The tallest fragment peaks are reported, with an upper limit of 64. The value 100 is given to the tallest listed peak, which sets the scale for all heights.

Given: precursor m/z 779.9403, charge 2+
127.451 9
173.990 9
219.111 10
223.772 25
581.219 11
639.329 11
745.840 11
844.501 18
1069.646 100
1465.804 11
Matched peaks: 844.501 [y7], 1069.646 [y9 +PK], 219.111 [b2 +FA]
Best match: FAEAAPKPALYRPK, about even
Observed mass: 1557.866 Da

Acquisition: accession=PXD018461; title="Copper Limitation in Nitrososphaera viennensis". Taxonomy: Nitrososphaera viennensis EN76. The sample: strain: EN76; material: cells; treatment: copper limitation (TETA chelator); time: 13 days; extract: TRIzol protein extract. Enzymatic digestion was performed using trypsin. MS instrument: Q Exactive Plus. Peaks come from MaxQuant's processed lists, in which most multiply charged fragments are given as 1+.